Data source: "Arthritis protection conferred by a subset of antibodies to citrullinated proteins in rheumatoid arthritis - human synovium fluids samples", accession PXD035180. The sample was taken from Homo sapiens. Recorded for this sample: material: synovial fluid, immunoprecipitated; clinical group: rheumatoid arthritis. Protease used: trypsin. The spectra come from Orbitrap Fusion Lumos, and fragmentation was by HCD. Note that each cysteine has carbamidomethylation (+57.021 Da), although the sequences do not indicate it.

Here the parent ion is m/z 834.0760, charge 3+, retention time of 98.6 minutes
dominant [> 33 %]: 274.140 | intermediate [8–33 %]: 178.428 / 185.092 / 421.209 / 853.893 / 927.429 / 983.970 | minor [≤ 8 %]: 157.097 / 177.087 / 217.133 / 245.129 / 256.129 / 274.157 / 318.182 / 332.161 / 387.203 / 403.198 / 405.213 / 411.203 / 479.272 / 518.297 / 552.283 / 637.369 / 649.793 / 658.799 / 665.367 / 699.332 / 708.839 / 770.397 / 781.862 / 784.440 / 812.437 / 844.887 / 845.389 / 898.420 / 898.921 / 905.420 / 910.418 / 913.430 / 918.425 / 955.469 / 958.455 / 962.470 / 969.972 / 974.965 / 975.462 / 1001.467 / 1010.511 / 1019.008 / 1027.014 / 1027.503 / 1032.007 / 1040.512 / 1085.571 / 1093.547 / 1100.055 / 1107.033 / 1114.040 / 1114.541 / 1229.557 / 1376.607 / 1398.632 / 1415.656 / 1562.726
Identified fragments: 177.09 y2 | 274.14 y3 | 421.21 y4 | 1085.57 y10 | 479.27 b4 | 770.40 b6 | 1229.56 b11 | 658.80 b12++ | 1415.66 b13 | 1562.73 b14 | 781.86 b14++ | 853.89 b16++ | 927.43 b17++ | 983.97 b18++ | 1040.51 b19++ | 1114.04 b20++ | 256.13 y3-H2O | 403.20 y4-H2O | 649.79 b12-H2O++ | 1398.63 b13-NH3 | 699.33 b13-H2O++ | 844.89 b16-H2O++ | 918.43 b17-H2O++ | 974.97 b18-H2O++ | 975.46 b18-NH3++ | 1032.01 b19-NH3++ | 157.10 PS-CO internal | 185.09 PS internal | 217.13 FP-CO internal | 245.13 FP internal | 318.18 GFL internal | 332.16 FPS internal | 405.21 IYQ internal | 845.39 b16-H2O++ isotope | 1114.54 b20++ isotope
Leading candidate: [Carbamyl]-KGHIYQGSEADSVFSGFLIFPSA (0.50)